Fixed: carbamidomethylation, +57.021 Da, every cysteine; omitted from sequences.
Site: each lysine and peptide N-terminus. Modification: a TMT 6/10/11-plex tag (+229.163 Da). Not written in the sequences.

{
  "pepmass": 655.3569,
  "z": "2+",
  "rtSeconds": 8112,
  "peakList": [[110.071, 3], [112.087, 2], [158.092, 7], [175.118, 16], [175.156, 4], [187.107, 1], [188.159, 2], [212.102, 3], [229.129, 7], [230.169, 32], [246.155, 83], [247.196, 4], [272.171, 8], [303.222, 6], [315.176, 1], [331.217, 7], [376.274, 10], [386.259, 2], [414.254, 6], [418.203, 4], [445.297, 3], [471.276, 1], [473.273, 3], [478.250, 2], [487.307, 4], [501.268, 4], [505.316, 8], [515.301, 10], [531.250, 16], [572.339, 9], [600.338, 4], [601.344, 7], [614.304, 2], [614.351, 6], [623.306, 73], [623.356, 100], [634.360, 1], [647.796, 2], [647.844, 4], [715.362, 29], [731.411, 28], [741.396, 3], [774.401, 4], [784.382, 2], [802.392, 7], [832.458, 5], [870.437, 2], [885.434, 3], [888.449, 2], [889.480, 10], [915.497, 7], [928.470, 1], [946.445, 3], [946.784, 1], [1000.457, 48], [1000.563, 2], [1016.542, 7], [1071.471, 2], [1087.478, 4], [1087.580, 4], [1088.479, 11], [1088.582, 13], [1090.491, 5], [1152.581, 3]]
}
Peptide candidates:
  TM(ox)TPEEK, probability 90%
PTMs: oxidation on M2
Elemental formula: C50[13C]8H98N10[15N]2O19S
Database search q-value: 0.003
Taxon: Chlamydomonas reinhardtii
What each peak is: prec-CH4SO²⁺ (623.356) | cleaved tag (230.169) | y4 (731.411) | b3-CH4SO (515.301) | y1 (376.274) | y2 (505.316) | y6-CH4SO (915.497) | b1 (331.217) | a1 (303.222) | b2-CH4SO (414.254) | y5 (832.458) | y2-H2O (487.307) | b5-CH4SO (741.396) | b2 (478.250) | b6-CH4SO (870.437) | y3 (634.360)

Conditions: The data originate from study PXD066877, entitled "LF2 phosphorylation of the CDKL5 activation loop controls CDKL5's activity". In terms of species, the sample is from Chlamydomonas reinhardtii. Conditions of this sample: method: TMT 6-plex, Q Exactive Plus. Digestion protease: trypsin. Fragmentation was carried out by HCD.